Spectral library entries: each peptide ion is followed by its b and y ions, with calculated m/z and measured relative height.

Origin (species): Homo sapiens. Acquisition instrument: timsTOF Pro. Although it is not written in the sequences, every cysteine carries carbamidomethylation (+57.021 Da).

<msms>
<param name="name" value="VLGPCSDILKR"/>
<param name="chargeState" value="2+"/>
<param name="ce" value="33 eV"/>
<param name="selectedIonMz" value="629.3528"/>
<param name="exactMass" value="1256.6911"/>
<mzs>303.214 416.298 529.382 644.409 729.324 731.441 891.472 988.524 1045.546 1158.630</mzs>
<intensities>83.5 41.7 50.5 47.2 73.6 26.4 63.7 73.6 100.0 9.9</intensities>
<ann>"y2" "y3" "y4" "y5" "b7" "y6" "y7" "y8" "y9" "y10"</ann>
</msms>

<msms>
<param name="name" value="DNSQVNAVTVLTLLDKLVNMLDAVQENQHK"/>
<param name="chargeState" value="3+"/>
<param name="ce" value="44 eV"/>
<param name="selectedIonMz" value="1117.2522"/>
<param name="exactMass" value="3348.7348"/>
<mzs>412.230 445.168 544.236 729.316 783.374 828.385 1068.507 1181.591 1211.162 1234.657 1261.686 1311.220 1312.631 1346.739 1403.760 1453.294</mzs>
<intensities>92.0 73.0 54.0 31.7 68.3 14.3 30.2 31.7 60.3 84.1 17.5 100.0 17.5 66.7 61.9 34.9</intensities>
<ann>"y3" "b4" "b5" "b7" "y6" "b8" "y9" "y10" "y21^2" "b23^2" "y22^2" "y23^2" "y11" "y24^2" "y25^2" "y26^2"</ann>
</msms>

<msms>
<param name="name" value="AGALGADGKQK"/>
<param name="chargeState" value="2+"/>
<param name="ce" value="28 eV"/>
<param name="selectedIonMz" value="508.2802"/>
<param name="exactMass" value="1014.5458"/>
<mzs>370.208 441.246 646.352 703.373 741.389 869.448 887.495</mzs>
<intensities>42.7 100.0 57.3 47.6 49.5 21.4 47.6</intensities>
<ann>"b5" "b6" "y6" "y7" "b9" "b10" "y9"</ann>
</msms>

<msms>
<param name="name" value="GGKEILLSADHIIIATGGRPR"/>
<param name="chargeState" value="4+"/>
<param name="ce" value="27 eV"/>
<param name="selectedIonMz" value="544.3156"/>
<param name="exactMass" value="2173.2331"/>
<mzs>272.172 322.185 357.704 372.188 414.246 470.788 485.272 527.330 542.316 595.859 598.356 617.843 653.373 674.385 688.891 711.440 714.401 732.408 788.950 827.485 845.492 940.569 984.536</mzs>
<intensities>35.6 34.5 72.4 23.0 65.5 72.4 72.4 60.9 55.2 80.5 51.7 51.7 100.0 24.1 41.4 36.8 58.6 56.3 41.4 86.2 34.5 23.0 29.9</intensities>
<ann>"y2" "y6^2" "y7^2" "b4" "y8^2" "y9^2" "b5" "y10^2" "y5" "y11^2" "b6" "b12^2" "y12^2" "b13^2" "y13^2" "b7" "y7" "y14^2" "y15^2" "y8" "y16^2" "y9" "b10"</ann>
</msms>

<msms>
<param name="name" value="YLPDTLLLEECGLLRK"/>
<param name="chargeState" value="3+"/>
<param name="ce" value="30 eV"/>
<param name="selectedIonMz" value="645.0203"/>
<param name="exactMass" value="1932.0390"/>
<mzs>277.155 303.214 438.242 502.763 529.382 559.305 586.404 615.847 672.389 722.913 746.434 780.427 828.953 875.477 1004.519 1117.603 1230.688 1343.771</mzs>
<intensities>100.0 46.6 79.5 64.8 38.6 40.9 80.7 44.3 46.6 85.2 23.9 63.6 61.4 10.2 69.3 29.5 11.4 25.0</intensities>
<ann>"b2" "y2" "y7^2" "y8^2" "y4" "y9^2" "y5" "y10^2" "y11^2" "y12^2" "y6" "y13^2" "y14^2" "y7" "y8" "y9" "y10" "y11"</ann>
</msms>

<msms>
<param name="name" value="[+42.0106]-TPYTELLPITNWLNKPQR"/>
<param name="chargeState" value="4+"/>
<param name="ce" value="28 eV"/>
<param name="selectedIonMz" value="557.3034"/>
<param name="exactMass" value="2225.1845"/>
<mzs>471.269 635.357 642.368 683.883 740.425 747.356 1156.622</mzs>
<intensities>100.0 33.8 63.2 55.9 39.7 66.2 58.8</intensities>
<ann>"y7^2" "y10^2" "y5" "y11^2" "y12^2" "b6" "y9"</ann>
</msms>

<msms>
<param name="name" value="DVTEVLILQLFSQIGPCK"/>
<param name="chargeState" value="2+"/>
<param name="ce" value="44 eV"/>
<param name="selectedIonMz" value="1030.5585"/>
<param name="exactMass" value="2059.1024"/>
<mzs>404.196 445.193 461.218 544.261 574.302 657.345 702.360 770.429 789.392 883.513 936.461 1011.572 1049.545 1124.656 1177.603 1290.688 1403.771 1516.856 1599.899 1656.921</mzs>
<intensities>7.5 23.3 100.0 43.1 27.4 34.9 6.8 51.4 16.4 36.3 28.8 29.4 35.6 32.2 6.2 13.0 6.8 17.8 34.3 6.2</intensities>
<ann>"y3" "b4" "y4" "b5" "y5" "b6" "y6" "b7" "y7" "b8" "y8" "b9" "y9" "b10" "y10" "y11" "y12" "y13" "b14" "b15"</ann>
</msms>

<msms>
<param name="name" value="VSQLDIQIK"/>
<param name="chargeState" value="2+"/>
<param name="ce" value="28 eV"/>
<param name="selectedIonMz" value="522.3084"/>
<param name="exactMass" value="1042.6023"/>
<mzs>260.197 388.255 501.340 616.366 729.451 784.420 857.509 944.541</mzs>
<intensities>55.0 11.2 58.7 100.0 48.8 75.0 71.2 53.8</intensities>
<ann>"y2" "y3" "y4" "y5" "y6" "b7" "y7" "y8"</ann>
</msms>

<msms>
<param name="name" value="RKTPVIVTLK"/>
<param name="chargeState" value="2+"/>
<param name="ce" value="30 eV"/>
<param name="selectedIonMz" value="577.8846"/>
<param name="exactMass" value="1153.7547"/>
<mzs>260.197 361.245 582.372 695.456 794.525 895.572 998.661 1008.656</mzs>
<intensities>75.0 89.7 75.0 36.8 63.2 85.3 72.1 100.0</intensities>
<ann>"y2" "y3" "b5" "b6" "b7" "b8" "y9" "b9"</ann>
</msms>